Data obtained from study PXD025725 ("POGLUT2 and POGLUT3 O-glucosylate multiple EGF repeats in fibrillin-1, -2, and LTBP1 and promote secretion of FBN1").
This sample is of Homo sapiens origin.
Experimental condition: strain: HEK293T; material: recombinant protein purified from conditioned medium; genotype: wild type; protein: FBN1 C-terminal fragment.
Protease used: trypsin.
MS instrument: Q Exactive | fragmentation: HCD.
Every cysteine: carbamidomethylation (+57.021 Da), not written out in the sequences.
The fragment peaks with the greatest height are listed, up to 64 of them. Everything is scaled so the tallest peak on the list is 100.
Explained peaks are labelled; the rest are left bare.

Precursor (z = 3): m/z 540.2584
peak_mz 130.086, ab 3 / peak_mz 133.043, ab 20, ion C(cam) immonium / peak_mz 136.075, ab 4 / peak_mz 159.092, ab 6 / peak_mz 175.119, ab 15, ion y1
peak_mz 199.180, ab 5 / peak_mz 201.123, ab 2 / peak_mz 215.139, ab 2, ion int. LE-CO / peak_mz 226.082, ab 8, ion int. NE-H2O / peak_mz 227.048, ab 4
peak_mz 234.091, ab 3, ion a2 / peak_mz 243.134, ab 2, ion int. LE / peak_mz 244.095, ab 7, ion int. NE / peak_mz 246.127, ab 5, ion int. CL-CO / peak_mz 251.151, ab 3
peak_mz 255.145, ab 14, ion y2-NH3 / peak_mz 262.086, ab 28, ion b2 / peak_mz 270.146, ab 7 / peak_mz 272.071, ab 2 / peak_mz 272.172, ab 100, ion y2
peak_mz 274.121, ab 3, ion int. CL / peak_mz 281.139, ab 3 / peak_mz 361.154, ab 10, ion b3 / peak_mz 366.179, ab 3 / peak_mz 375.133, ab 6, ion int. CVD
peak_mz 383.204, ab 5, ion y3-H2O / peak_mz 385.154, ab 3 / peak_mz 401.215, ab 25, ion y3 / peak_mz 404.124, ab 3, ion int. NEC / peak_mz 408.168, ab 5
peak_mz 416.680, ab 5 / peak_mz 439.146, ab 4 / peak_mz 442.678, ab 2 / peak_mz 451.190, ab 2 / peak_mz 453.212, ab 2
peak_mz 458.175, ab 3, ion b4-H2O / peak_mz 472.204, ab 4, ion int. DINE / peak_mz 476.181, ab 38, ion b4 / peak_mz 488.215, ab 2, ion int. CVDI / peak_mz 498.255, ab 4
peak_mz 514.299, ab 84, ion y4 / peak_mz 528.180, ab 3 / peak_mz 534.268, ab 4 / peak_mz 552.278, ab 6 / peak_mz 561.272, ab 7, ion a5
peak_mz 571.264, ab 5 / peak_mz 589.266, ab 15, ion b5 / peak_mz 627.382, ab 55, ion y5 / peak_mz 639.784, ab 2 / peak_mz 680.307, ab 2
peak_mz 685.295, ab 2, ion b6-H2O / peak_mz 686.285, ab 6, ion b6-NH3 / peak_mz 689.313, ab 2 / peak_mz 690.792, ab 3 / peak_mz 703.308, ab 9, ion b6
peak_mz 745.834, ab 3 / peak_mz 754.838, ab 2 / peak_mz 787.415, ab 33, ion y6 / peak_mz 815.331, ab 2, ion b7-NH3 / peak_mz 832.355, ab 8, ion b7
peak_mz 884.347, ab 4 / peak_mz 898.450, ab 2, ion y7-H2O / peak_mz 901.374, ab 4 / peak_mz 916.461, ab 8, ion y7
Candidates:
  TCVDINECLLEPR: 99%
PTMs: only the fixed ones
Monoisotopic mass: 1617.7491 Da
Precursor mass error: +2.6 ppm
Share of listed intensity explained: 83%
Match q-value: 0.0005
Source protein: Fibrillin-1 (FBN1, P35555)
Neutral mass: 1617.753 Da